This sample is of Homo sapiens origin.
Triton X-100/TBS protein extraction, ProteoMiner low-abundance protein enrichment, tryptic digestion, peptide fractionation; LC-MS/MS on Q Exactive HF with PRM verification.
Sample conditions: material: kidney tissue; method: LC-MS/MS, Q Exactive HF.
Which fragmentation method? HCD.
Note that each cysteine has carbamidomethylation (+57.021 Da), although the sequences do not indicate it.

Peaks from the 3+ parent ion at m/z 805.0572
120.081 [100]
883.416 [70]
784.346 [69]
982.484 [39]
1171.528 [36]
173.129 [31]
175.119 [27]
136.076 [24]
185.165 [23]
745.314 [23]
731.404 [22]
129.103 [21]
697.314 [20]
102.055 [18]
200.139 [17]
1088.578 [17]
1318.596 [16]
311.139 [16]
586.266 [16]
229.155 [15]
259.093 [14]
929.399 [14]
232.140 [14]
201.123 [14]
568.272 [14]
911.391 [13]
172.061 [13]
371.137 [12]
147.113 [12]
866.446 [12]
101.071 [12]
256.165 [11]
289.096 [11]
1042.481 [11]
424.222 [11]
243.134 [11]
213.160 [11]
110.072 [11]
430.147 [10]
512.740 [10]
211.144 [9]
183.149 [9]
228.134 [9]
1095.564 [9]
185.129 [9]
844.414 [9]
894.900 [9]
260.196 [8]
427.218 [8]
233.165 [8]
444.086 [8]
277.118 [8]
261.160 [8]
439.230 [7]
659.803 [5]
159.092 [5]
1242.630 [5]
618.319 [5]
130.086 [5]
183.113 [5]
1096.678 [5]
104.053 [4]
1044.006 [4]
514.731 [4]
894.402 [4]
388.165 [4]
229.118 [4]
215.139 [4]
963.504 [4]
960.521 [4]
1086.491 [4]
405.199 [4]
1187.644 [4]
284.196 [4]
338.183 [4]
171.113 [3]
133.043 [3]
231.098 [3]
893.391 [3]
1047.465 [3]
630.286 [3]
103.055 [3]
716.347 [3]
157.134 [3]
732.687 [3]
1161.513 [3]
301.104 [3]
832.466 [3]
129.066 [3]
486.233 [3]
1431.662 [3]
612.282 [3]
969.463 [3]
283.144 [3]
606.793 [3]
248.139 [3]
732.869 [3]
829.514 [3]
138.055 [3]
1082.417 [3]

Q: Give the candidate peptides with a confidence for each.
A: PYGPAGSDPSLEFLVVSEETYR
Match confidence: 0.99
Not ruled out: -

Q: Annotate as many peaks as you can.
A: 101.07 = int(AG-28) | 102.06 = imm(E) | 120.08 = imm(F) | 129.07 = int(AG) | 136.08 = imm(Y) | 173.13 = int(SL-28) | 175.12 = y1 | 183.11 = int(SL-18) | 185.17 = int(LV-28) | 201.12 = int(SL) | 213.16 = int(LV) | 215.14 = int(LE-28) | 231.10 = int(ET) | 233.17 = int(FL-28) | 243.13 = int(LE) | 259.09 = int(EE) | 261.16 = int(FL) | 277.12 = int(EF) | 338.18 = y2 | 427.22 = int(PSLE) | 439.23 = y3 | 486.23 = b5 | 568.27 = y4 | 612.28 = b7-18 | 630.29 = b7 | 697.31 = y5 | 745.31 = b8 | 784.35 = y6 | 883.42 = y7 | 911.39 = b10-18 | 929.40 = b10 | 982.48 = y8 | 1042.48 = b11 | 1095.56 = y9 | 1171.53 = b12 | 1242.63 = y10 | 1318.60 = b13 | 1431.66 = b14